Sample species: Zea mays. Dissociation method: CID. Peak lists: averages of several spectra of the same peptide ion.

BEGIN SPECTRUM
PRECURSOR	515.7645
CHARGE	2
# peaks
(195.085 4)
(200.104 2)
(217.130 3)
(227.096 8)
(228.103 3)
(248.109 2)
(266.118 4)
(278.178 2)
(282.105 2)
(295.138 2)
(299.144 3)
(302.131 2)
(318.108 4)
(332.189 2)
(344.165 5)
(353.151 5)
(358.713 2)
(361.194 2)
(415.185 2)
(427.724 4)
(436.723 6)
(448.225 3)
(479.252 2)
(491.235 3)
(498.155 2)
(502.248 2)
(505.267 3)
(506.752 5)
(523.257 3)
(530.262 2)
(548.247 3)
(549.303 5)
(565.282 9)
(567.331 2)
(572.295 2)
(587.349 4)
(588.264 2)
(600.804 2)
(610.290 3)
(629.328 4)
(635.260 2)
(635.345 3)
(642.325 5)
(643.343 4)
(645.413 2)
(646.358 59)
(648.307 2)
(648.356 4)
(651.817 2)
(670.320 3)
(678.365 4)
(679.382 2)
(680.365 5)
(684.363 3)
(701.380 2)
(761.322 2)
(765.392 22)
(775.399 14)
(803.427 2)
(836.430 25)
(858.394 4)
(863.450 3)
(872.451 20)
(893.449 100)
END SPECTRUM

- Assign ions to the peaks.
  361.194,y2
565.282,y4
678.365,y5
765.392,y6
836.430,y7
893.449,y8
195.085,b2
266.118,b3
353.151,b4
523.257,b6
670.320,b7
344.165,y2-NH3
491.235,y3-NH3
548.247,y4-NH3
248.109,b3-H2O
448.225,b5-H2O
642.325,a7
506.752,parent-H2O 2+

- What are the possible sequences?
  HGASIGFWR, probability 99%

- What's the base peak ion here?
  At m/z 893.449 the ion is y8, which denotes the last 8 residues (GASIGFWR), charge 1+.

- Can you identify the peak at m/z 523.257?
  m/z 523.257 = b6; the first 6 residues (HGASIG), charge 1+.

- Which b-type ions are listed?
  b2, b3, b4, b6 and b7.

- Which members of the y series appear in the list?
  y2, y4, y5, y6, y7 and y8.